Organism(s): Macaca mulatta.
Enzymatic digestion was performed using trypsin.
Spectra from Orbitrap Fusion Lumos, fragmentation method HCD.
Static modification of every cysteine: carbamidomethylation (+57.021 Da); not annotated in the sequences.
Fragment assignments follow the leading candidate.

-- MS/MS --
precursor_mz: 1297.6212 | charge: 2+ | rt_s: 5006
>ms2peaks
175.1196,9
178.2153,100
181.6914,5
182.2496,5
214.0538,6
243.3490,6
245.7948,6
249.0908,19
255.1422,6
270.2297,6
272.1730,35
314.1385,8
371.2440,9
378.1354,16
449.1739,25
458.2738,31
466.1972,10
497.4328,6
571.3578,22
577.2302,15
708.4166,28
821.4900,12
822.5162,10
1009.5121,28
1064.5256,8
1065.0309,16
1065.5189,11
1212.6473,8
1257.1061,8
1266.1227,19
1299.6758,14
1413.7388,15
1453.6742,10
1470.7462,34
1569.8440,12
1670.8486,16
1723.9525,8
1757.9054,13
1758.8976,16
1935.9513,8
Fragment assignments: y1 = 175.1196 | y2 = 272.1730 | y3 = 371.2440 | y4 = 458.2738 | y5 = 571.3578 | y6 = 708.4166 | y7 = 821.4900 | y10 = 1212.6473 | y11 = 1299.6758 | y12 = 1413.7388 | y13 = 1470.7462 | y14 = 1569.8440 | y15 = 1670.8486 | y16 = 1757.9054 | y18++ = 1009.5121 | b2 = 249.0908 | b3 = 378.1354 | b4 = 449.1739 | b5 = 577.2302 | y2-NH3 = 255.1422 | y19-H2O++ = 1064.5256 | y19-NH3++ = 1065.0309 | b3-CH4SO = 314.1385 | y16 13C = 1758.8976
Proposed peptides:
1) TM[Oxidation]EAQPYSTVGNSNNYLHLSVPR (confidence 0.99)
Modifications: oxidation on M2; Chemical formula: C111H172N32O38S; Calculated mass: 2593.2231 Da; Matched intensity: 65%; Backbone bonds with an ion: 18 of 22; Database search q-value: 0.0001; Precursor neutral mass: 2593.228 Da